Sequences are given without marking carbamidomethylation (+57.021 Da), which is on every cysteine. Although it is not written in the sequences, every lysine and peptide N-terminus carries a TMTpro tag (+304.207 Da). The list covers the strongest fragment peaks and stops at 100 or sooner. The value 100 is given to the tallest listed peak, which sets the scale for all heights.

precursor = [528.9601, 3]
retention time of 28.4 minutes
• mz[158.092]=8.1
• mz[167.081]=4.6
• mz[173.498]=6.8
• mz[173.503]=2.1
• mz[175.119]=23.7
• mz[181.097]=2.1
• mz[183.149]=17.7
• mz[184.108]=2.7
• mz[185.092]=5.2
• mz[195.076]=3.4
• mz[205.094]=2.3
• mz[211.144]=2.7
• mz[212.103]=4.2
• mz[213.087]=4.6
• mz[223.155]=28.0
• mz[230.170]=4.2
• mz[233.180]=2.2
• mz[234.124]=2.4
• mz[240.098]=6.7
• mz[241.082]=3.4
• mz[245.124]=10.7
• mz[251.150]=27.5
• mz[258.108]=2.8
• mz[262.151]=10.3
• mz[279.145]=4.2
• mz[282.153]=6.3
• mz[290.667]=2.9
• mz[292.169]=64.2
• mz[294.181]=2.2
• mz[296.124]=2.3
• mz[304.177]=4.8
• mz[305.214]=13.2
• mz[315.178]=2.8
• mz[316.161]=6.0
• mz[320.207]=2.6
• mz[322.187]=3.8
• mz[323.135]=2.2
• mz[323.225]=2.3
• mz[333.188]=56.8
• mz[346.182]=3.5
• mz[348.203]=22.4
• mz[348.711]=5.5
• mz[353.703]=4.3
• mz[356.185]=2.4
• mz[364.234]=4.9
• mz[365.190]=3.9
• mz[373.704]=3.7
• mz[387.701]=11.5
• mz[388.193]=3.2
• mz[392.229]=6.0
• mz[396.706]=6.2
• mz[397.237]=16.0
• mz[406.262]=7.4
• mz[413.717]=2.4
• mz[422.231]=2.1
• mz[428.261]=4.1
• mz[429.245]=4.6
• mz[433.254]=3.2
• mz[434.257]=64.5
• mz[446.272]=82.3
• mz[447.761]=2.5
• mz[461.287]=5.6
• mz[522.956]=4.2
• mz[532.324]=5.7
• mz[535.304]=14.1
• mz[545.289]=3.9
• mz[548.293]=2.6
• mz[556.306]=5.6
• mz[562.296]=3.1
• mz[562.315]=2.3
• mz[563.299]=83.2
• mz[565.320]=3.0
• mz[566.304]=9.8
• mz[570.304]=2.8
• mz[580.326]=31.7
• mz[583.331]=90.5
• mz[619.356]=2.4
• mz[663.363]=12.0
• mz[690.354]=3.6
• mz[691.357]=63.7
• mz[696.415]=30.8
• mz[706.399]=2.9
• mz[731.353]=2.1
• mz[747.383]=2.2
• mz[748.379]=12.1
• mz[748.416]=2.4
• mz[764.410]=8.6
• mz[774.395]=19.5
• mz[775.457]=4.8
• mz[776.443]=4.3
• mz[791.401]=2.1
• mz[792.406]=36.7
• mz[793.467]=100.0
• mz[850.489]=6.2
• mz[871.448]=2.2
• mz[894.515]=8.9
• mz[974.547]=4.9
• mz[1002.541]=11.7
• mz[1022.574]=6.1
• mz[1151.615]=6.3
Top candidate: EEQTPLHIASR
Probability: 99%
Could also be: n/a
Modified residues: only the fixed ones
Calculated mass: 1583.8592 Da
Precursor error: -0.5 ppm
Cleavages seen: 10 of 10
Order not fixed by the main ion series: none
Peak labels: y1-NH3 (158.092), y1 (175.119), PL-CO internal (183.149), PL internal (211.144), LH-CO internal (223.155), EQ-H2O internal (240.098), y2-NH3 (245.124), LH internal (251.150), EQ internal (258.108), y2 (262.151), y5^2+ (292.169), whole tag (305.214), y3-H2O (315.178), y3-NH3 (316.161), HIA internal (322.187), y3 (333.188), PLH internal (348.203), y6^2+ (348.711), LHI internal (364.234), y7^2+ (397.237), a1 (406.262), y4-H2O (428.261), y4-NH3 (429.245), b1 (434.257), y4 (446.272), y8^2+ (447.761), PLHI internal (461.287), prec-H2O^3+ (522.956), PLHIA internal (532.324), a2 (535.304), b2-H2O (545.289), b2 (563.299), y5-H2O (565.320), y5-NH3 (566.304), b7^2+ (570.304), y5 (583.331), PLHIAS internal (619.356), a3 (663.363), b3 (691.357), y6 (696.415), a4 (764.410), b4-H2O (774.395), y7-H2O (775.457), y7-NH3 (776.443), b4 (792.406), y7 (793.467), b5-H2O (871.448), y8 (894.515), a6 (974.547), b6 (1002.541), y9 (1022.574), y10 (1151.615)

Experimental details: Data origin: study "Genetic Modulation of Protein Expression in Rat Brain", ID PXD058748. Taxon: Rattus norvegicus. Protein cleavage by trypsin. Note that the data were acquired on Orbitrap Fusion with HCD fragmentation.